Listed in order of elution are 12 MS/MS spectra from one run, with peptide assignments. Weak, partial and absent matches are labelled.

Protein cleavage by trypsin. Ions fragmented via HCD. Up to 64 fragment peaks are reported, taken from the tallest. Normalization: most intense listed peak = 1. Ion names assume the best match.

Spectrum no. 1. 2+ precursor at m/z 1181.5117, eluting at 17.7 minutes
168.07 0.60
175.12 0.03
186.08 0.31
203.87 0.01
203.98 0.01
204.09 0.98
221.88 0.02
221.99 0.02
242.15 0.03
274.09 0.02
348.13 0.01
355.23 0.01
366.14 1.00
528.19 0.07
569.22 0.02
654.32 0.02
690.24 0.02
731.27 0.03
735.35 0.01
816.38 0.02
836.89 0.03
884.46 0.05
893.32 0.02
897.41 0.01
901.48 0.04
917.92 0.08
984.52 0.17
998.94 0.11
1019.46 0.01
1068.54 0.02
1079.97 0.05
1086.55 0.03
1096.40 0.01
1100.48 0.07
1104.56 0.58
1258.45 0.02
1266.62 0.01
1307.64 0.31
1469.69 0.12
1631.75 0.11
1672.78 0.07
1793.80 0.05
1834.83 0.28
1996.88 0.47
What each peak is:
175.12  y1 +R
242.15  b2 +LQ
355.23  b3 +L
168.07  HexNAc-2H2O
186.08  HexNAc-H2O
204.09  HexNAc
366.14  HexHexNAc
528.19  Hex2HexNAc
654.32  Y2²⁺
735.35  Y3²⁺
816.38  Y4²⁺
897.41  Y5²⁺
901.48  Y0
1104.56  Y1
1307.64  Y2
1469.69  Y3
1631.75  Y4
1793.80  Y5
Proposed peptides:
#1 LQLSNGN(+1460.53)R 0.90
Theoretical neutral mass: 2361.0065 Da; Precursor error: +1.0 ppm; Share of listed intensity explained: 72%; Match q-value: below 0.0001

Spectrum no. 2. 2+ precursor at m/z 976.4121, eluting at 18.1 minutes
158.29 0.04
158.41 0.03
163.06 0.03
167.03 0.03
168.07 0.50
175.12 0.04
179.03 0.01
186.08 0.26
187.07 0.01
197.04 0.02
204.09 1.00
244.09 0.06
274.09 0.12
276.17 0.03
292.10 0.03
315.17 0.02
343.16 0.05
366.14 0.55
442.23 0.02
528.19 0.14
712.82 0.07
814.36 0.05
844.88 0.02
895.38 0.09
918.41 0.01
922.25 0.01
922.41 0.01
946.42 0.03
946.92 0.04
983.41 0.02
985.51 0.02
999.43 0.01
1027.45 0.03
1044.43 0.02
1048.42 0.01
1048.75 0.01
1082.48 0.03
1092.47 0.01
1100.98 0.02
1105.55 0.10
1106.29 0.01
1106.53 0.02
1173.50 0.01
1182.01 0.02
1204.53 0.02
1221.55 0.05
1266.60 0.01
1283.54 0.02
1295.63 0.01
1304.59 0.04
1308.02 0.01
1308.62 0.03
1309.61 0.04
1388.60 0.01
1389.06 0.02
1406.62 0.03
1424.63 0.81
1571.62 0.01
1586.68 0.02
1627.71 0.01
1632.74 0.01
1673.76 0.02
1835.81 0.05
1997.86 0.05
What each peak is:
175.12  y1 +R
276.17  y2 +T
1106.53  y10
187.07  b2 +DA
244.09  b3 +G
343.16  b4 +V
442.23  b5 +V
315.17  a4
168.07  HexNAc-2H2O
186.08  HexNAc-H2O
204.09  HexNAc
366.14  HexHexNAc
528.19  Hex2HexNAc
712.82  Y1²⁺
814.36  Y2²⁺
895.38  Y3²⁺
1221.55  Y0
1424.63  Y1
1627.71  Y2
Proposed peptides:
#1 DAGVVC(+57.02)TNETR plus an N-glycan near 730 Da; its composition is open 0.90

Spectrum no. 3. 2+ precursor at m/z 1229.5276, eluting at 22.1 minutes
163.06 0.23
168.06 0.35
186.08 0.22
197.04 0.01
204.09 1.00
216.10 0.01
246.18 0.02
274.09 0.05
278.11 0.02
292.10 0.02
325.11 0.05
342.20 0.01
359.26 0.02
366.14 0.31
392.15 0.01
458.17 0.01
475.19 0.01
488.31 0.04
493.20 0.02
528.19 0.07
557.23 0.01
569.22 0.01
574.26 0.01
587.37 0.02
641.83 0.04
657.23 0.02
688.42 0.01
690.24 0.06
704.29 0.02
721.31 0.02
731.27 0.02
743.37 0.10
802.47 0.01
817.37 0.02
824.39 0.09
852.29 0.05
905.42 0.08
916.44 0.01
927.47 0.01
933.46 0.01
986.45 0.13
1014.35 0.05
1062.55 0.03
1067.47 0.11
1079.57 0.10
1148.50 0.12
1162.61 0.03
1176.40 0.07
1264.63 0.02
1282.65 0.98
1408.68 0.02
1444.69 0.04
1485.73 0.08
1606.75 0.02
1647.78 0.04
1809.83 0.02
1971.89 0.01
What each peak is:
246.18  y2 +VK
359.26  y3 +I
488.31  y4 +E
587.37  y5 +V
688.42  y6 +T
802.47  y7 +N
278.11  b2 +YN
392.15  b3 +N
493.20  b4 +T
721.31  b6 +VE
933.46  b8 +IV
475.19  b4-H2O
574.26  b5-H2O
704.29  b6-NH3
817.37  b7-NH3
916.44  b8-NH3
168.06  HexNAc-2H2O
186.08  HexNAc-H2O
204.09  HexNAc
366.14  HexHexNAc
528.19  Hex2HexNAc
641.83  Y1²⁺
743.37  Y2²⁺
824.39  Y3²⁺
905.42  Y4²⁺
986.45  Y5²⁺
1079.57  Y0
1282.65  Y1
1485.73  Y2
1647.78  Y3
1809.83  Y4
1971.89  Y5
216.10  int(NT)
342.20  int(VEI)
Proposed peptides:
#1 YNNTVEIVK with an N-glycan of about 1378 Da, composition not settled 0.90

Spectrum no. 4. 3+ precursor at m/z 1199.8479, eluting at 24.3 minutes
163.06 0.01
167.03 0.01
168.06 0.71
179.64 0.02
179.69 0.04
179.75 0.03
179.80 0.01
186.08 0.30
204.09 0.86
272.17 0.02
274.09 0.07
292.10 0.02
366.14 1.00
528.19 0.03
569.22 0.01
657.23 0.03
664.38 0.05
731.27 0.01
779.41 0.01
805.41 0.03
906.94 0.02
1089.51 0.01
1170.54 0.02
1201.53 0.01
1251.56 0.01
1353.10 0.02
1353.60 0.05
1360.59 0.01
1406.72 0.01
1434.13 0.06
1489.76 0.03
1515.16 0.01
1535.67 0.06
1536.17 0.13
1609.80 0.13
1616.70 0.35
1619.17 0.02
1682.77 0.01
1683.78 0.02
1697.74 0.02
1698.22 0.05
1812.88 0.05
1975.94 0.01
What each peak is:
272.17  y2 +PR
664.38  y5 +TYK
779.41  y6 +D
168.06  HexNAc-2H2O
186.08  HexNAc-H2O
204.09  HexNAc
366.14  HexHexNAc
528.19  Hex2HexNAc
805.41  Y1²⁺
906.94  Y2²⁺
1406.72  Y0
1609.80  Y1
1812.88  Y2
Proposed peptides:
#1 GLNLTEDTYKPR plus an N-glycan near 2191 Da; its composition is open 0.90

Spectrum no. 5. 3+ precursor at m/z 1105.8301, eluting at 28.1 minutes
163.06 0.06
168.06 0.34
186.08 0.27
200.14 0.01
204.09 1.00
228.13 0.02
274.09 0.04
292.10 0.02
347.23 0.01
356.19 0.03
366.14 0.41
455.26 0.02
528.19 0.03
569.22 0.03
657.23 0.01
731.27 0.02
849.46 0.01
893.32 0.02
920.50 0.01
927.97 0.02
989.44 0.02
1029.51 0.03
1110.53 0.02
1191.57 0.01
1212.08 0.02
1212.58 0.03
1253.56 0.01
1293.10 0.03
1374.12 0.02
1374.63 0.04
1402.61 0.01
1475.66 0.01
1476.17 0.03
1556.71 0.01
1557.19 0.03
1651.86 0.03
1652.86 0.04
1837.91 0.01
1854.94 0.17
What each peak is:
347.23  y3 +TVK
849.46  y8
920.50  y9 +A
228.13  b2 +NL
356.19  b3 +Q
455.26  b4 +V
200.14  a2
168.06  HexNAc-2H2O
186.08  HexNAc-H2O
204.09  HexNAc
366.14  HexHexNAc
528.19  Hex2HexNAc
927.97  Y1²⁺
1029.51  Y2²⁺
1110.53  Y3²⁺
1191.57  Y4²⁺
1651.86  Y0
1854.94  Y1
1652.86  Y0 M+1
Proposed peptides:
#1 NLQVYNATSNSLTVK, glycosylated (about 1664 Da of glycan, composition uncertain) 0.90

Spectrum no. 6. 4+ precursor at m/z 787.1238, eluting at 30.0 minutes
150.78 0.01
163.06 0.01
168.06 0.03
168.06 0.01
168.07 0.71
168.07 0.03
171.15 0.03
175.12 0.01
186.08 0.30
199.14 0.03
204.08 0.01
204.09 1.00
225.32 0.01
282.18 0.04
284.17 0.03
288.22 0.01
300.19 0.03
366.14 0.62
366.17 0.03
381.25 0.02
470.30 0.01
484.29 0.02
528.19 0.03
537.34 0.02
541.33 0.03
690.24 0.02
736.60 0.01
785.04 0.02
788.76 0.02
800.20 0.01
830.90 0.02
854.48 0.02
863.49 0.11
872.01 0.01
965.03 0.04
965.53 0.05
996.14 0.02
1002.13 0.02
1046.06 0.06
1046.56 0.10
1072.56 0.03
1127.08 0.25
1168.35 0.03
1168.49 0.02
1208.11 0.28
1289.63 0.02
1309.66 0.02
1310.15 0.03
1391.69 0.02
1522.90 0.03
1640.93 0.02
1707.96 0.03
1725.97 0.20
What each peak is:
284.17  y2 +HK
484.29  y4 +SI
199.14  b2 +VV
300.19  b3 +T
470.30  b5 +VA
541.33  b6 +A
965.53  y9-NH3
282.18  b3-H2O
381.25  b4-H2O
171.15  a2
168.07  HexNAc-2H2O
186.08  HexNAc-H2O
204.09  HexNAc
366.14  HexHexNAc
528.19  Hex2HexNAc
863.49  Y1²⁺
965.03  Y2²⁺
1046.06  Y3²⁺
1127.08  Y4²⁺
1208.11  Y5²⁺
1522.90  Y0
1725.97  Y1
1046.56  Y3²⁺ M+1
Proposed peptides:
#1 VVTVAALGTN(+1622.58)ISIHK 0.90
Theoretical neutral mass: 3144.4695 Da; Precursor error: -1.1 ppm; Share of listed intensity explained: 88%; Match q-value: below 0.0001

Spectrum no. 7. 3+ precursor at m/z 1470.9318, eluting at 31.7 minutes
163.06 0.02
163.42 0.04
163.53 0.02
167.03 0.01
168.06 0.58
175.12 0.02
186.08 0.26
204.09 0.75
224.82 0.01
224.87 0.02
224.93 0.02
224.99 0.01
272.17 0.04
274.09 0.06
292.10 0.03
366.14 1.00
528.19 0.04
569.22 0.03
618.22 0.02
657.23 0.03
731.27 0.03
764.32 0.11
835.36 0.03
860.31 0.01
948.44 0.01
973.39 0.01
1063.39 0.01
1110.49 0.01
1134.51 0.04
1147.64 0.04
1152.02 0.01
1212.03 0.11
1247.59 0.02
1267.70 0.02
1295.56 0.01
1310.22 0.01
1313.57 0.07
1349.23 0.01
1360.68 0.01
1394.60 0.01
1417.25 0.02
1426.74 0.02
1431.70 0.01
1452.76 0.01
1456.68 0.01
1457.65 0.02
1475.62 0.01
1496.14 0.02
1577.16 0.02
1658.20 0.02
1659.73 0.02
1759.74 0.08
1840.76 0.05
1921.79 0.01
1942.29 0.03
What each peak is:
764.32  y7
835.36  y8 +A
948.44  y9 +L
1134.51  y11 +GE
1247.59  y12 +L
1360.68  y13 +L
1431.70  y14 +A
860.31  b8
973.39  b9 +L
1456.68  b14
292.10  b3-H2O
1840.76  b18-NH3
168.06  HexNAc-2H2O
186.08  HexNAc-H2O
204.09  HexNAc
366.14  HexHexNAc
528.19  Hex2HexNAc
1110.49  Y0²⁺
1212.03  Y1²⁺
1313.57  Y2²⁺
1394.60  Y3²⁺
1475.62  Y4²⁺
618.22  int(PC(+57.02)GSTD)
Proposed peptides:
#1 GDHNDSYALLGELAPC(+57.02)GSTDK plus an N-glycan near 2191 Da; its composition is open 0.90

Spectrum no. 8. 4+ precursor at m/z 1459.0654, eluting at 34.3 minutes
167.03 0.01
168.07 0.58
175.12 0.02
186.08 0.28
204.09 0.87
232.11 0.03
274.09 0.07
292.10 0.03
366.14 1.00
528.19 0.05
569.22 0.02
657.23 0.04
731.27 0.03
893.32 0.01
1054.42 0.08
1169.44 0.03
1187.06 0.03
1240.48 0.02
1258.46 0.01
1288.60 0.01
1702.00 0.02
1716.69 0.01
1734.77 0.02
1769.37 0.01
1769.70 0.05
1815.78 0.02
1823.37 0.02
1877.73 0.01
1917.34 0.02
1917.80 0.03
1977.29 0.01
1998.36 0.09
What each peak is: no assignments
Proposed peptides: no reliable match

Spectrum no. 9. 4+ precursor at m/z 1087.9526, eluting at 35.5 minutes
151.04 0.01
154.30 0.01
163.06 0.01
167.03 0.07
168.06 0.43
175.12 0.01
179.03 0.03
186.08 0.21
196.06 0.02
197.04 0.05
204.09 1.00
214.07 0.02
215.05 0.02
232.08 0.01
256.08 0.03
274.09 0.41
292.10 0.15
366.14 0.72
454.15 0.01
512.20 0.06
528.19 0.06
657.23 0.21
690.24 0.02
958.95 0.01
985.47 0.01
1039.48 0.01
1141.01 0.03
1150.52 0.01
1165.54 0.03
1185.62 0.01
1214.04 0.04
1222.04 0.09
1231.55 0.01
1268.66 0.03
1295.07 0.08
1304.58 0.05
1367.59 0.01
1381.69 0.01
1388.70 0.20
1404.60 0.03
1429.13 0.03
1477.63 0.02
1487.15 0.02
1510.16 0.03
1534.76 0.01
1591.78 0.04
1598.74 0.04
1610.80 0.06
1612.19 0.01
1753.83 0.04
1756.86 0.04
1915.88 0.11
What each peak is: no assignments
Proposed peptides: not identified

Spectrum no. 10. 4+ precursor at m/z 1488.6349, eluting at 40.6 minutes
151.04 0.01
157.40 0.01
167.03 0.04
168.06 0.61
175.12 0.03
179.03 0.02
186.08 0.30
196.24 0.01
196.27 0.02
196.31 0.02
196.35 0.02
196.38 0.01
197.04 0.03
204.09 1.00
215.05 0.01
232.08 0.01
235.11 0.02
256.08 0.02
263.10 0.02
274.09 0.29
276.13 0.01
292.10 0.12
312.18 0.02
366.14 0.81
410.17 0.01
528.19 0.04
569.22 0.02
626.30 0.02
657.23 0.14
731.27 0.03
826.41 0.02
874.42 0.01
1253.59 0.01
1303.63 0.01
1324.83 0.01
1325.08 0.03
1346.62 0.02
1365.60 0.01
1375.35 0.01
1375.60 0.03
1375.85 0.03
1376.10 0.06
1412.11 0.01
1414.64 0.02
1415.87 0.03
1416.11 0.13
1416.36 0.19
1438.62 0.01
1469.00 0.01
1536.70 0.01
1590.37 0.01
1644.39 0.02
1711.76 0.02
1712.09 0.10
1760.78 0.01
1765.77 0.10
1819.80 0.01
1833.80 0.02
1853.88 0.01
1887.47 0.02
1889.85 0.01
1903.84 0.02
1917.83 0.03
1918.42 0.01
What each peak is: no assignments
Proposed peptides: not identified

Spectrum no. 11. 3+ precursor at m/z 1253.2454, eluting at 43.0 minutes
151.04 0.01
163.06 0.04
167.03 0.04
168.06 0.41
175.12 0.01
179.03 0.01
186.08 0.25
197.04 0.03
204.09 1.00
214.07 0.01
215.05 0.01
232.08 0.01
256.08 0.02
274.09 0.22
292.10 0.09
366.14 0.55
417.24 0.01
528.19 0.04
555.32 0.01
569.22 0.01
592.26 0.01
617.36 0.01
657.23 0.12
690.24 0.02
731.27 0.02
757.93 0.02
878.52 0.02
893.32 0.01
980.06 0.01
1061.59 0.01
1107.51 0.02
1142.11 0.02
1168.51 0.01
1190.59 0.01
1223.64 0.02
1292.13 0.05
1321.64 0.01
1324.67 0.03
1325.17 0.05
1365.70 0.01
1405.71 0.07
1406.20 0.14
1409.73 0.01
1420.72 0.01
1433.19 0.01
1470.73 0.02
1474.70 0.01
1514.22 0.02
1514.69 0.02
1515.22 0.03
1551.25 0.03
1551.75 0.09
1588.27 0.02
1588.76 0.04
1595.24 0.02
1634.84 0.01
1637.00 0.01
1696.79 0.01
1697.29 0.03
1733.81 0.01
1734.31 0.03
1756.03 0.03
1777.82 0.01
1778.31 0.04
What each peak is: no assignments
Proposed peptides: no reliable match

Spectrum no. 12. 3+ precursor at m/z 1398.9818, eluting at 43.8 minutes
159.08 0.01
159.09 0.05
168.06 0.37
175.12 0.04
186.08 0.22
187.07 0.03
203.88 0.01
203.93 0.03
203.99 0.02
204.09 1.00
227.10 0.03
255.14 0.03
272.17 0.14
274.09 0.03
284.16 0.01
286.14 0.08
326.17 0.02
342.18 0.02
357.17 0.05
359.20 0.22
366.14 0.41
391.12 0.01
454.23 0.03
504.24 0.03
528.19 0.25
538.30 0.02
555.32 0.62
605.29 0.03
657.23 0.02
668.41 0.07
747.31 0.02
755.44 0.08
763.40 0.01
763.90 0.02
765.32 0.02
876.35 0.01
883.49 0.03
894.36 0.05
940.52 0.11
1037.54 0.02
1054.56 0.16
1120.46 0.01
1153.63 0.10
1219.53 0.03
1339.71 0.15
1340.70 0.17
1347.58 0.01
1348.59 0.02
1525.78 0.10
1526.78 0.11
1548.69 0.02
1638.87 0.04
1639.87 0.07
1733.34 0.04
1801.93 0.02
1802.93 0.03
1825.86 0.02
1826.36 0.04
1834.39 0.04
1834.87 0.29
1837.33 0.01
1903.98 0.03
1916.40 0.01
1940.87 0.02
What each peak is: no assignments
Proposed peptides: none found